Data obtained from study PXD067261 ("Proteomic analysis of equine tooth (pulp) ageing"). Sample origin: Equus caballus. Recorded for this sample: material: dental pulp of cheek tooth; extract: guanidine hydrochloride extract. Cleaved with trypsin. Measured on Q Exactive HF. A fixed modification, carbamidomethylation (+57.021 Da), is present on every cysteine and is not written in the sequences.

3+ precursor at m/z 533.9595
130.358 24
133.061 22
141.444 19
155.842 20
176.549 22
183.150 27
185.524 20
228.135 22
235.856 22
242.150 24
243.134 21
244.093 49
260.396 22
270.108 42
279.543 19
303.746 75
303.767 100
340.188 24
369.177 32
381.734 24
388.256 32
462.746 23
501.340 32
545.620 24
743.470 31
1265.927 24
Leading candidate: DQVDTAVQELLQLK [90%]
Elemental formula: C69H118N18O25 | Monoisotopic mass: 1598.8516 Da | Error: +3.2 ppm | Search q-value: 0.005 | Order taken from the database: D1-Q2, V3-Q8, E9-L10, Q12-K14
Peak identities:
| m/z | ion |
|---|---|
| 244.093 | b2 |
| 388.256 | y3 |
| 501.340 | y4 |
| 743.470 | y6 |